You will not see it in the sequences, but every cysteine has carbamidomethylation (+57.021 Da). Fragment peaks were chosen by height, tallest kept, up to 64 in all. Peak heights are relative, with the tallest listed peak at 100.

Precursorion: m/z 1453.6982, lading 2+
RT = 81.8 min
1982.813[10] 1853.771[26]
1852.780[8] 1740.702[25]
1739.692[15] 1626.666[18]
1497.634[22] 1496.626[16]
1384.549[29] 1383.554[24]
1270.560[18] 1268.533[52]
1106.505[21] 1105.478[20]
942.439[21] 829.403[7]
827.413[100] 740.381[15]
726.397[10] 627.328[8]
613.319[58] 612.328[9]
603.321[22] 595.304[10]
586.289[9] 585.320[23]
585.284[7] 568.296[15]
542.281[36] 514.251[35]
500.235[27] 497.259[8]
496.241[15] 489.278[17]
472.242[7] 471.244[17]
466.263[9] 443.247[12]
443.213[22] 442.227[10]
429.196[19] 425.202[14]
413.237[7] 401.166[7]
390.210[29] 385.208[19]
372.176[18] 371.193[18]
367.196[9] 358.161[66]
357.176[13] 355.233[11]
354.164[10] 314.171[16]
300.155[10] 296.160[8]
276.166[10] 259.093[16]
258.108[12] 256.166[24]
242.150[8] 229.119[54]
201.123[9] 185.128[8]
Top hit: VEQ(deam)IAAIAQELNELDYYDSHNVNTR
Conf.: confident
Molecular formula: C125H192N34O46 | Monoisotopic mass: 2905.3730 Da | Error: +3.0 ppm | Share of listed intensity explained: 54% | Taxon: Homo sapiens | Residues whose order the peaks leave open: V1-E2, A8-Y17, T24-R25
Annotated peaks:
y2 276.166
y3 390.210
y4 489.278
y5 603.321
y6 740.381
y7 827.413
y8 942.439
b2 229.119
b3 358.161
b4 471.244
b5 542.281
b6 613.319
b7 726.397
y5-NH3 586.289
b6-H2O 595.304
a2 201.123
internal IA 185.128
internal IAA 256.166
internal QE 258.108
internal EQ(deam) 259.093
internal Q(deam)IA 314.171
internal EQ(deam)I-H2O 354.164
internal ELN 357.176
internal QEL 371.193
internal EQ(deam)I 372.176
internal Q(deam)IAA 385.208
internal IAQE 442.227
internal EQ(deam)IA 443.213

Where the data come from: This sample is of Homo sapiens origin. Sample conditions: clinical group: histologically normal; time: fetal; material: placenta; extract: basic reversed-phase peptide fractionation; method: basic reversed-phase fractionation, LTQ Orbitrap Elite; fraction: 11. Proteolytic enzyme: trypsin. The peptide ions were fragmented by HCD.